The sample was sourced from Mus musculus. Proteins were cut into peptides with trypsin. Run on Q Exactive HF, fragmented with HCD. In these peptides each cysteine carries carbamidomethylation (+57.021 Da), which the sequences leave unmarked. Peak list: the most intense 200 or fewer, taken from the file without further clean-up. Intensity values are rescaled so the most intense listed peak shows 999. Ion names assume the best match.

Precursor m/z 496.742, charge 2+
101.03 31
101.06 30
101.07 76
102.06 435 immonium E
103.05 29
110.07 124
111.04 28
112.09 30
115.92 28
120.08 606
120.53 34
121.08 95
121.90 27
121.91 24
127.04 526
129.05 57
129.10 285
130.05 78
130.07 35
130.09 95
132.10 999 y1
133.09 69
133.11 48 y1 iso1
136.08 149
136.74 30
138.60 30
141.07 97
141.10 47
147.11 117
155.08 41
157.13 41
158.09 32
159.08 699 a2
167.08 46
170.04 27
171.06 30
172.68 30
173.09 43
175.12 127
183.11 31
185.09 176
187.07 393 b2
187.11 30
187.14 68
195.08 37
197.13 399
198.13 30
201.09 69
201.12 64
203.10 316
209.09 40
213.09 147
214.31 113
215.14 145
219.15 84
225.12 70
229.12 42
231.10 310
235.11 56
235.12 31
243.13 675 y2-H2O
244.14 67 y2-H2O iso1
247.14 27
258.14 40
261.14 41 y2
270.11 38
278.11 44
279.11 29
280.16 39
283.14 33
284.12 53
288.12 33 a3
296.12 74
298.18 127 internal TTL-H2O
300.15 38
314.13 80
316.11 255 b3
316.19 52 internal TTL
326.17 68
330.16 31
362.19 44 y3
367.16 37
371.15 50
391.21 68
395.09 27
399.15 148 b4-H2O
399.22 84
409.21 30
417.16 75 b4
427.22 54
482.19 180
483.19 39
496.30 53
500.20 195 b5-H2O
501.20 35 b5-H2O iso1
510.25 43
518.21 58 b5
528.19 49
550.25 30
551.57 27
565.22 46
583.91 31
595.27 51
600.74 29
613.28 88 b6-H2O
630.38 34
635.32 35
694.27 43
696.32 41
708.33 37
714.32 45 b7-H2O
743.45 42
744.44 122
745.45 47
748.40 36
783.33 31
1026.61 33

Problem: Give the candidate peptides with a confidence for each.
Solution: DAETTLTEL
ID confidence: secure, 99%

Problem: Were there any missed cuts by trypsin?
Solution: Zero missed sites.